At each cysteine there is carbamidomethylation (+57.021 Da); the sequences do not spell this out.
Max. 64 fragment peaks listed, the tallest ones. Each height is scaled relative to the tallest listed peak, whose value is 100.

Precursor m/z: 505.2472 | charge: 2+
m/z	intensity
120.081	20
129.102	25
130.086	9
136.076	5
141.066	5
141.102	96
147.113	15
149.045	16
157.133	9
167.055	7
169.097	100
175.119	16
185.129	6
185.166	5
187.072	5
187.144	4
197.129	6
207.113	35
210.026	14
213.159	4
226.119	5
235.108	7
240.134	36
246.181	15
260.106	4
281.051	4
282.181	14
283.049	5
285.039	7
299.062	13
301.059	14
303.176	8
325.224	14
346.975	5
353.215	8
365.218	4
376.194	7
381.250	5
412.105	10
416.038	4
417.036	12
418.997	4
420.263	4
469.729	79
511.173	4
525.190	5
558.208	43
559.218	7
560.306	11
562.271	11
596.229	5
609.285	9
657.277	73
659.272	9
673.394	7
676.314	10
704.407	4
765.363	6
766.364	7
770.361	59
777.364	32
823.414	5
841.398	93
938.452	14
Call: ADTIEN[+0.9840]AFK
Confidence: long shot
Next best: none
Precursor neutral mass: 1008.480 Da
Annotation: {"y8^2": 469.729, "y1-H2O": 129.102, "F immonium": 120.081, "y1": 147.113, "y8": 938.452, "y5": 609.285, "y1-NH3": 130.086, "y7": 823.414, "b2": 187.072, "y3": 365.218}

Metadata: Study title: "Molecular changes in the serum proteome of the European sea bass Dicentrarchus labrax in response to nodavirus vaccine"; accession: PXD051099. The origin of the sample is Dicentrarchus labrax. Recorded for this sample: material: blood serum. Proteins were subjected to digestion with trypsin. Acquired on Orbitrap Exploris 480.